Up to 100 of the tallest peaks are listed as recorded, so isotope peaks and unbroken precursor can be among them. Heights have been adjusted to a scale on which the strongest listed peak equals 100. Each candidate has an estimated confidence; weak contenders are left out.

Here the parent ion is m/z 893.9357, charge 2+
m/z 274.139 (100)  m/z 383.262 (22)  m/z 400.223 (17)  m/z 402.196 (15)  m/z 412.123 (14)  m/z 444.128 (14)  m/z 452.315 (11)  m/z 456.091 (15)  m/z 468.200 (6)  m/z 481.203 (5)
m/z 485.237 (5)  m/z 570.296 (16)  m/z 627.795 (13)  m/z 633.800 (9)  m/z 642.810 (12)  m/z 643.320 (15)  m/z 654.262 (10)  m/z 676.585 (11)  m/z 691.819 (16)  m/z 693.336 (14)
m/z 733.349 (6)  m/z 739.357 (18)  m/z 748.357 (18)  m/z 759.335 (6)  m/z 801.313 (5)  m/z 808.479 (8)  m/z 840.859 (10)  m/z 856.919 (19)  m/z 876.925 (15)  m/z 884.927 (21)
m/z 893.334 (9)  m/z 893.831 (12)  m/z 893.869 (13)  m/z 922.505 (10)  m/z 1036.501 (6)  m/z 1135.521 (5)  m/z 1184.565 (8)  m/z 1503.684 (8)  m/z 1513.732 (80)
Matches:
1) GLIVHQGTDDFTTQPTG, strong
Modifications: none
Mass error: +2.0 ppm
Matched intensity: 54%
Bonds covered: 6 of 16
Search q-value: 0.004
Order taken from the database: G1-I3, H5-D10, F11-T12, P15-G17
Fragment assignments:
| m/z | ion |
|---|---|
| 274.139 | y3 |
| 383.262 | b4 |
| 402.196 | y4 |
| 485.237 | y5-18 |
| 633.800 | b12-18(2+) |
| 642.810 | b12(2+) |
| 693.336 | b13(2+) |
| 733.349 | y7-18 |
| 748.357 | b14-18(2+) |
| 856.919 | y16-17(2+) |
| 884.927 | parent-18(2+) |
| 1036.501 | b10 |
| 1503.684 | y14 |
| 1513.732 | b14 |

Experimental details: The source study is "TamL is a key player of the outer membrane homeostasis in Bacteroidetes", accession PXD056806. Organism of origin: Flavobacterium johnsoniae. The sample: medium: CYE medium. Digestion enzyme: trypsin. These spectra were measured on timsTOF Pro.